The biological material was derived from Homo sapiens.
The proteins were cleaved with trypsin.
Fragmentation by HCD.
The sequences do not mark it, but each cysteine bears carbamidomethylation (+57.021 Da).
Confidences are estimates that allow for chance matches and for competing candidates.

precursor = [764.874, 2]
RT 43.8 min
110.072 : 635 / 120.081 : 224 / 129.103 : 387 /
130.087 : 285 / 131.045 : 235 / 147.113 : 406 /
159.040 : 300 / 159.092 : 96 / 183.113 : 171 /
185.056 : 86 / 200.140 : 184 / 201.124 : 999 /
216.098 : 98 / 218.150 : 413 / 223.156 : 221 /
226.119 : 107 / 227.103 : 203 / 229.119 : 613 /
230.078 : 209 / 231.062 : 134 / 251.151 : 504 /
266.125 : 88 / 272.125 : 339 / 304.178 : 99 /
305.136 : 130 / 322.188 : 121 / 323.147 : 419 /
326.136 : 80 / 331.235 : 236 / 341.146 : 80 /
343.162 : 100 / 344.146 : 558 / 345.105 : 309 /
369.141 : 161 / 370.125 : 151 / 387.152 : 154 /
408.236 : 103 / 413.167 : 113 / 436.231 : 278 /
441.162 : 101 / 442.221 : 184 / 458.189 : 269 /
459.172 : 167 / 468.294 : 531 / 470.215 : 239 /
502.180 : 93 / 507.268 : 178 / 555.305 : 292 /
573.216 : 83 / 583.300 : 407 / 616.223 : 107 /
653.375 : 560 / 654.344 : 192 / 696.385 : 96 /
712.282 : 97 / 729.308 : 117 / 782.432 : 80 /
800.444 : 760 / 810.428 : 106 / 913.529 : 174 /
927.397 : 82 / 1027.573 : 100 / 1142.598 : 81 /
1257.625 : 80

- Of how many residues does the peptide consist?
  A total of 13 residues.

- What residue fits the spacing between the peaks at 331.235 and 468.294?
  Taking the difference yields 137.059, in agreement with histidine (H), residue mass 137.059.

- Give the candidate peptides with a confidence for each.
  (carb)-DLDDNLFGQHLAK
Conf.: confident, 99%
Other contenders: none in contention

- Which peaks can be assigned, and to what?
  * 110.07 = imm. H
* 120.08 = imm. F
* 129.10 = y1-H2O
* 130.09 = y1-NH3
* 131.05 = a1
* 147.11 = y1
* 159.04 = b1
* 200.14 = y2-H2O
* 201.12 = y2-NH3
* 218.15 = y2
* 223.16 = HL-CO internal
* 229.12 = LD internal
* 230.08 = DN internal
* 231.06 = DD internal
* 251.15 = HL internal
* 266.13 = QH internal
* 272.13 = b2
* 322.19 = HLA internal
* 323.15 = GQH internal
* 331.24 = y3
* 343.16 = DNL internal
* 344.15 = LDD internal
* 345.11 = DDN internal
* 369.14 = b3-H2O
* 387.15 = b3
* 436.23 = GQHL internal
* 458.19 = LDDN internal
* 468.29 = y4
* 470.22 = FGQH internal
* 502.18 = b4
* 616.22 = b5
* 653.38 = y6
* 712.28 = b6-NH3
* 729.31 = b6
* 800.44 = y7
* 913.53 = y8
* 1027.57 = y9
* 1142.60 = y10
* 1257.63 = y11

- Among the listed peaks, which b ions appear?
  b1, b2, b3, b4, b5 and b6.

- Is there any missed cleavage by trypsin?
  The peptide contains none.